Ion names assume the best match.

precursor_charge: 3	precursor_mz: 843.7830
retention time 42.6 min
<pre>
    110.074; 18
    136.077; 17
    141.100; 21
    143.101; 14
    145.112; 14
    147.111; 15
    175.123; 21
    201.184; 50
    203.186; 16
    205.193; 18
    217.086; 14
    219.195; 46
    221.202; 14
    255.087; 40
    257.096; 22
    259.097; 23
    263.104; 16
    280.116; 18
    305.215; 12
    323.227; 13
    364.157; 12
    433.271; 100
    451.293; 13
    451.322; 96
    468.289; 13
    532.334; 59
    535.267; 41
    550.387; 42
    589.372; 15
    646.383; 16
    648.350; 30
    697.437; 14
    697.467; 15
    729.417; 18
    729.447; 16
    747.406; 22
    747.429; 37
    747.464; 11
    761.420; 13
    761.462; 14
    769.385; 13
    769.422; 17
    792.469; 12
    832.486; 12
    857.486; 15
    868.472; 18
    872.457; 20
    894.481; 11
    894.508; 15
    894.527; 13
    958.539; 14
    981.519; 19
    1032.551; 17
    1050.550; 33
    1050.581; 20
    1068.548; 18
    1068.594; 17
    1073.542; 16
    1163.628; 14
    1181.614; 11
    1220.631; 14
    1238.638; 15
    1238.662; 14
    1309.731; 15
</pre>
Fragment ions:
- 451.322: y_1+
- 550.387: y_2+
- 697.467: y_3+
- 857.486: y_4+
- 958.539: y_5+
- 1073.542: y_6+
- 1220.631: y_7+
- 433.271: b_1+
- 532.334: b_2+
- 589.372: b_3+
- 646.383: b_4+
- 747.429: b_5+
- 894.508: b_6+
- 981.519: b_7+
- 1068.548: b_8+
- 1238.662: b_10+
- 1309.731: b_11+
- 729.417: b_5-H2O+
- 1050.550: b_8-H2O+
- 1163.628: b_9-H2O+
- 263.104: internal FD
- 305.215: whole tag
Suggested sequence: [iTRAQ8plex]-QVGGTFSSLGAFDTC[Carbamidomethyl]FVK[iTRAQ8plex] (99%)
Modified residues: an iTRAQ 8-plex tag on the N-terminus, carbamidomethylation on C15 and an iTRAQ 8-plex tag on K18
Error: +3.0 ppm
Explained intensity: 44%
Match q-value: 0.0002
Order not shown by the fragments: L9-G10

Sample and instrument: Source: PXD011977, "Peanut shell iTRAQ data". The sample under study is from Arachis hypogaea. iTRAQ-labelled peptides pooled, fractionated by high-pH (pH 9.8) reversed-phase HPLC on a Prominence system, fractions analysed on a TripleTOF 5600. Sample conditions: run type: fraction series; material: shell; extract: high-pH reversed-phase peptide fraction; itraq channels: mixed treatment conditions. Peptides were generated by digestion with trypsin. Instrument: TripleTOF 5600.